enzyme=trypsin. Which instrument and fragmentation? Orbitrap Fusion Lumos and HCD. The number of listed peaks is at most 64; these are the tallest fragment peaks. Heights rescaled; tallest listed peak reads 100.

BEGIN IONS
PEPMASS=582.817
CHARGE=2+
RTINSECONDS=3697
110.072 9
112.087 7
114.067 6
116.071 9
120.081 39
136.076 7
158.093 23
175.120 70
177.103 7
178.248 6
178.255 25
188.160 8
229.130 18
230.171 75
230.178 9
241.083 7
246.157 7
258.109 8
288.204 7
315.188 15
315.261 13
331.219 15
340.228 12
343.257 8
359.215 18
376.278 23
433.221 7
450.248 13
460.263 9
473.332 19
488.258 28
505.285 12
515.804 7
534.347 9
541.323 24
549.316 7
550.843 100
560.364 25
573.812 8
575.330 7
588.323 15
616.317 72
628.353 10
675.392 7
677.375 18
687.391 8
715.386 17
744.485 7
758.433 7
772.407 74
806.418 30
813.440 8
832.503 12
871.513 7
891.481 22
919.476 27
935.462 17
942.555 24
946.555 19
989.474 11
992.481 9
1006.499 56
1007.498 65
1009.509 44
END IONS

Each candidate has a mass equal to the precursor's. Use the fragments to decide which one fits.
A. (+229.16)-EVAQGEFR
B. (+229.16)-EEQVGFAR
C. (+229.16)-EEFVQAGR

B, sequence (+229.16)-EEQVGFAR. Tally of matched b and y ions: 3 for A, 12 for B and 5 for C.

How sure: 99%
Fragment ions:
- 112.087: immonium R-NH3
- 120.081: immonium F
- 158.093: y1-NH3
- 175.120: y1
- 229.130: y2-NH3
- 230.171: whole tag
- 246.157: y2
- 331.219: a1
- 359.215: b1
- 433.221: y4-NH3
- 450.248: y4
- 460.263: a2
- 488.258: b2
- 549.316: y5
- 573.812: parent-H2O++
- 588.323: a3
- 616.317: b3
- 677.375: y6
- 687.391: a4
- 715.386: b4
- 772.407: b5
- 806.418: y7
- 891.481: a6
- 919.476: b6